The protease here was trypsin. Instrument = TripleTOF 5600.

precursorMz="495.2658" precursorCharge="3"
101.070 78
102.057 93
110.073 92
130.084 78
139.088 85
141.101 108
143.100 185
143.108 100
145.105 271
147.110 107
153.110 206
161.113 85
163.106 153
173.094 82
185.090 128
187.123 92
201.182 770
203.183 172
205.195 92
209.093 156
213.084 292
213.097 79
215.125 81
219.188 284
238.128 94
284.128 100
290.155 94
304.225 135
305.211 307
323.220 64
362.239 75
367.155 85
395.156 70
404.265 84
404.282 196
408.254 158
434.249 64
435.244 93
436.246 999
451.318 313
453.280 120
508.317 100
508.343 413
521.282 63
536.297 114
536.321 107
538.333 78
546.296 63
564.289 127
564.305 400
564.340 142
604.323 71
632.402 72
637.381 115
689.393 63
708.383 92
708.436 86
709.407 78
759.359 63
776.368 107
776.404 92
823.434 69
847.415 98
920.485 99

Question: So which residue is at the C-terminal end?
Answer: Lysine (K)

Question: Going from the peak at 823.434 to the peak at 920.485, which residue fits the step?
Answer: The gap comes to 97.051. The residue that fits is proline (P), residue mass 97.053.

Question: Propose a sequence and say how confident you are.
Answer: (+304.21)-MQPDAEGK(+304.21)
P(correct): 0.99

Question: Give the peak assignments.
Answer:
  101.070 Imm-Q
  305.211 tag ion
  408.254 a1
  436.246 b1
  451.318 y1
  508.343 y2
  536.321 a2
  546.296 b2-H2O
  564.305 b2
  637.381 y3
  759.359 b4-NH3
  776.404 b4
  823.434 y5
  847.415 b5
  920.485 y6